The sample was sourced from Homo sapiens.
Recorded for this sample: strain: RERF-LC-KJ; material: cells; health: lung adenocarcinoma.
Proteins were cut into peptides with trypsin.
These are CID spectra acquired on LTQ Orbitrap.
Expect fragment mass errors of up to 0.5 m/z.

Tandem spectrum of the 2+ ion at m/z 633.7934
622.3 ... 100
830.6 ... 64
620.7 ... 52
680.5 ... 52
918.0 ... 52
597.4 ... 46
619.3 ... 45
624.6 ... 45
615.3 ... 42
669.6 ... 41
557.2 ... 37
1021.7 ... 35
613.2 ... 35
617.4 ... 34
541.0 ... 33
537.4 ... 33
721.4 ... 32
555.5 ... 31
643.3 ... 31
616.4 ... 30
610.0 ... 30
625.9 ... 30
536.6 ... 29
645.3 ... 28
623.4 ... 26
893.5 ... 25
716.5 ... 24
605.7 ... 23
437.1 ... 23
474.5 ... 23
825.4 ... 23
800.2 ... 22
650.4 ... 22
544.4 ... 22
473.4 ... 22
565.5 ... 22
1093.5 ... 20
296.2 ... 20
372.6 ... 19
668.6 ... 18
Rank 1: DAYSGGAVNLYH - 55% or anything else - 45%
Measured neutral mass: 1265.572 Da
Peak identities: b7 622.3, y8 830.6, parent-H2O²⁺ 624.6, y10²⁺ 541.0, b8 721.4, y5 645.3, b7 13C 623.4, y6 716.5, b4 437.1, b11-H2O 1093.5